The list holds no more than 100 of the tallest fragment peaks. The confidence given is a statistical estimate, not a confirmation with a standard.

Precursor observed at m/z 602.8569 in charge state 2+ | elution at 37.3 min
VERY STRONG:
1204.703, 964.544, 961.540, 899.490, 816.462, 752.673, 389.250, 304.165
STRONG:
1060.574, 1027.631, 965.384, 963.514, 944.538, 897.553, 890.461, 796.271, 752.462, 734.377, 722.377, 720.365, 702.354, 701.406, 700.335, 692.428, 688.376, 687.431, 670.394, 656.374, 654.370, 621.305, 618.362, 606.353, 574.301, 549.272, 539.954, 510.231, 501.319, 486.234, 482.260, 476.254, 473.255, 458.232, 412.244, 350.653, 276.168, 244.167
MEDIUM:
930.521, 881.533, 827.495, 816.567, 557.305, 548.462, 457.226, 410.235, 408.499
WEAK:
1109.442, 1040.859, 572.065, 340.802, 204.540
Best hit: IKFPTM(ox)KVPK (0.98)
PTMs: oxidation on M6
Molecular formula: C57H97N13O13S
Calculated monoisotopic mass: 1203.7050 Da
Precursor error: -4.7 ppm
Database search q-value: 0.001
From protein: Neuroblast differentiation-associated protein AHNAK (AHNAK, Q09666)
Residues: 304-313
Taxon: Homo sapiens
Residues the ladder does not order: I1-K2, P4-T5, K7-V8, P9-K10
Matched peaks:
m/z 244.167: y2
m/z 389.250: b3
m/z 473.255: y8-H2O++
m/z 482.260: y8++
m/z 618.362: y5
m/z 701.406: y6-H2O
m/z 734.377: b6
m/z 752.462: y7-CH4SO
m/z 816.462: y7
m/z 944.538: b8-NH3
m/z 961.540: b8
m/z 963.514: y8
m/z 1204.703: precursor

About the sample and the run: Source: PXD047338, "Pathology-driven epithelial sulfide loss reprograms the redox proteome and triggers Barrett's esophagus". Species: Homo sapiens. The sample: material: esophageal biopsy. Proteolysis: trypsin. Spectrometer: timsTOF Pro 2.